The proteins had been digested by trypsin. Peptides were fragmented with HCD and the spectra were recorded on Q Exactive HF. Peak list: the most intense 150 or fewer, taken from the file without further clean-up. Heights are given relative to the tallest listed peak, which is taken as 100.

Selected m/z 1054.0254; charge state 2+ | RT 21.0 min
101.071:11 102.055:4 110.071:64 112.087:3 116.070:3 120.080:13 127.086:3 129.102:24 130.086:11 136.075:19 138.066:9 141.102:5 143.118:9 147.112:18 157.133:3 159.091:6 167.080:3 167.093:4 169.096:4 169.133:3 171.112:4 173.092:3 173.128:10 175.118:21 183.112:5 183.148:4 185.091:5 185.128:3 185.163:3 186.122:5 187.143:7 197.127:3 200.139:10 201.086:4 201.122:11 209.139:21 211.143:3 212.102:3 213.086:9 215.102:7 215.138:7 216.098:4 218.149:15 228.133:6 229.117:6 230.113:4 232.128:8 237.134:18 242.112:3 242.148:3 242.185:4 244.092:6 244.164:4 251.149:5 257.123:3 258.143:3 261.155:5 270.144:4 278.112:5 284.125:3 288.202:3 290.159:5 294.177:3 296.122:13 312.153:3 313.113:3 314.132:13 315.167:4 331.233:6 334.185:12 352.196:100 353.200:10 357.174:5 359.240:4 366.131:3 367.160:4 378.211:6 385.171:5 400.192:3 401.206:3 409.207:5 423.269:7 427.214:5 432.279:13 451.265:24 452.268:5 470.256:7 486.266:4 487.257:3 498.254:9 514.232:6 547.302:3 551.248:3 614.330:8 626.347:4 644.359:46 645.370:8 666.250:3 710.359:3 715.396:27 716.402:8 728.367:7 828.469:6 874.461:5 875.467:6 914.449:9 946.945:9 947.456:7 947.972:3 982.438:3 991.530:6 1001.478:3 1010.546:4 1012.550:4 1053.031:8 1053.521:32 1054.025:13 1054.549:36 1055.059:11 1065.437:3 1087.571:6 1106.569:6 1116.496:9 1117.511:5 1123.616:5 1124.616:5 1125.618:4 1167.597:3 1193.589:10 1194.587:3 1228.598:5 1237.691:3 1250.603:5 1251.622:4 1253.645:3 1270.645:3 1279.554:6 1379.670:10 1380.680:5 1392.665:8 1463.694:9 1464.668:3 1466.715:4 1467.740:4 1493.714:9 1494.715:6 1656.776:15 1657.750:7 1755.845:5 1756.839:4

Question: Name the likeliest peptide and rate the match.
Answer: TLHVYNWSDYIAPDTLAK, near certain, 99%

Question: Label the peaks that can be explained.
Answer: b3 at 352.20, H immonium at 110.07, y6 at 644.36, y7 at 715.40, b4 at 451.27, y1-H2O at 129.10, int. HV-CO at 209.14, Y immonium at 136.08, int. HV at 237.13, y1 at 147.11, y2 at 218.15, y14 at 1656.78, y4 at 432.28, int. PDT at 314.13, int. PDT-H2O at 296.12, parent++ at 1054.03, b3-H2O at 334.19, y2-NH3 at 201.12, y1-NH3 at 130.09, y2-H2O at 200.14, b3 13C at 353.20, y11 at 1193.59, y12 at 1379.67, b9 at 1116.50, int. PD at 213.09, y16++ at 946.95, b7 at 914.45, b12 at 1463.69, y13 at 1493.71, int. PDTLA at 498.25, b11 at 1392.67, y7 13C at 716.40, b5 at 614.33, a4 at 423.27, b2 at 215.14, a2 at 187.14, b14-H2O at 1657.75, b6 at 728.37, y9 at 991.53, y10 at 1106.57, y8 at 828.47, W immonium at 159.09, y3 at 331.23, b10 at 1279.55, y13 13C at 1494.72, int. LH at 251.15, int. AP-CO at 141.10, b4 13C at 452.27, int. YN at 278.11, int. PDTL at 427.21, int. APDT at 385.17, y12 13C at 1380.68, y15 at 1755.85, int. PD-CO at 185.09, y15 13C at 1756.84, int. AP at 169.10, y6-H2O at 626.35, int. APD at 284.13, b2-H2O at 197.13, b8 at 1001.48, int. IA-CO at 157.13, b6-H2O at 710.36, y11 13C at 1194.59, y5 at 547.30, int. IA at 185.13

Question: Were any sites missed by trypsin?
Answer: No missed sites.